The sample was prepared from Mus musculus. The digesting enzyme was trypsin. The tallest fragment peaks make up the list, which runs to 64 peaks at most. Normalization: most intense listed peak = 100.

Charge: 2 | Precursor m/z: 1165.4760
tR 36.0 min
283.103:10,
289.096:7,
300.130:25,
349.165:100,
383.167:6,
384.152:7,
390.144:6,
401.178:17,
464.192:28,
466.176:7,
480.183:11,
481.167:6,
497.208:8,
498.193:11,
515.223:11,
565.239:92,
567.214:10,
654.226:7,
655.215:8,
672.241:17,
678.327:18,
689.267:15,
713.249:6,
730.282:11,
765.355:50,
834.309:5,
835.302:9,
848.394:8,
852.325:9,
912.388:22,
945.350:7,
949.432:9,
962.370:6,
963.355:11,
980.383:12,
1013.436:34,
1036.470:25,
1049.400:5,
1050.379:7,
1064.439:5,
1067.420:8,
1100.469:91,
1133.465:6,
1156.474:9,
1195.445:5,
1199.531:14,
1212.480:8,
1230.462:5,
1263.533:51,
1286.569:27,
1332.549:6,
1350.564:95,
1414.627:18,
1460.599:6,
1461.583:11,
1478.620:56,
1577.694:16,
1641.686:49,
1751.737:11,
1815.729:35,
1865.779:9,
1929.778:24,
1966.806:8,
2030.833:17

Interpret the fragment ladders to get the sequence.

Given a precursor m/z of 1165.4760 and a charge of 2+, the neutral mass equals 2328.937 Da.

y ladder, starting at 19.018 for water plus a proton, read from the C-terminus:
y2 349.165: +330.147 = a gap that fits C(+71.04) + R (order open)
y3 464.192: +115.027 = D
y4 565.239: +101.047 = T
y5 678.327: +113.088 = L/I
y6 765.355: +87.028 = S
y7 912.388: +147.033 = M(+15.99)
y8 1013.436: +101.048 = T
y9 1100.469: +87.033 = S
y10 1263.533: +163.064 = Y
y11 1350.564: +87.031 = S
y12 1478.620: +128.056 = Q
y13 1641.686: +163.066 = Y
y14 1815.729: +174.043 = C(+71.04)
y15 1929.778: +114.049 = N
y16 2030.833: +101.055 = T
Gap between the last y ion and the whole peptide (MH+): 299.11 = a gap that this step does not resolve

b ladder, starting at 1.007 for a proton, read from the N-terminus:
b ion 300.130: +299.123 = a gap that this step does not resolve
b ion 401.178: +101.048 = T
b ion 515.223: +114.045 = N
b ion 689.267: +174.044 = C(+71.04)
b ion 852.325: +163.058 = Y
b ion 980.383: +128.058 = Q
b ion 1067.420: +87.037 = S

These singly charged ions give only part of the sequence: {299.123}TNC(pam)YQSYSTM(ox)SLTD{330.147}. Read L as L or I.

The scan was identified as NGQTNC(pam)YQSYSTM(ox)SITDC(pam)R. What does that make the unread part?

- NGQ: calculated 299.123, observed 299.123
- C(pam)R: calculated 330.147, observed 330.147
Whole peptide: calculated 2328.941 Da, measured 2328.937.

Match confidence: almost certain, 99%
Interpreted peaks: 283.103 b3-NH3+, 289.096 internal-NC(pam), 300.130 b3+, 349.165 y2+, 383.167 b4-H2O+, 384.152 b4-NH3+, 390.144 internal-TNC(pam), 401.178 b4+, 464.192 y3+, 466.176 internal-C(pam)YQ, 497.208 b5-H2O+, 498.193 b5-NH3+, 515.223 b5+, 565.239 y4+, 672.241 b6-NH3+, 678.327 y5+, 689.267 b6+, 765.355 y6+, 835.302 b7-NH3+, 848.394 y7-CH4SO+, 852.325 b7+, 912.388 y7+, 962.370 b8-H2O+, 963.355 b8-NH3+, 980.383 b8+, 1013.436 y8+, 1036.470 y9-CH4SO+, 1049.400 b9-H2O+, 1067.420 b9+, 1100.469 y9+, 1156.474 parent-H2O++, 1199.531 y10-CH4SO+, 1212.480 b10-H2O+, 1263.533 y10+, 1286.569 y11-CH4SO+, 1332.549 y11-H2O+, 1350.564 y11+, 1414.627 y12-CH4SO+, 1460.599 y12-H2O+, 1461.583 y12-NH3+, 1478.620 y12+, 1577.694 y13-CH4SO+, 1641.686 y13+, 1751.737 y14-CH4SO+, 1815.729 y14+, 1865.779 y15-CH4SO+, 1929.778 y15+, 2030.833 y16+